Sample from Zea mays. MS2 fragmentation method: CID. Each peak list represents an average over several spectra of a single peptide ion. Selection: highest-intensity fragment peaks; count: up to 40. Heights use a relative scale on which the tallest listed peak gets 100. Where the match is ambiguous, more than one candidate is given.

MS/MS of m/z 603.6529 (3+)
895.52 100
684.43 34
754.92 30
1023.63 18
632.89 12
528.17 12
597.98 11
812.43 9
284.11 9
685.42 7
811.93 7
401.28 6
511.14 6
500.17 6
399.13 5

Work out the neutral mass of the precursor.
It is 1807.937 Da, since (m/z − 1.00728) × 3 gives that value.

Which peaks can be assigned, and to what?
b2-NH3 = 284.11 | b3-NH3 = 399.13 | y3 = 401.28 | b4-NH3 = 528.17 | prec-NH3 3+ = 597.98 | y10 2+ = 632.89 | y5 = 684.43 | y5 isotope = 685.42 | y12 2+ = 754.92 | y13 2+ = 811.93 | y13 2+ isotope = 812.43 | y7 = 895.52 | y8 = 1023.63

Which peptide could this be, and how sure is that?
WNDELQKPNPWLLR
Est. probability: 99%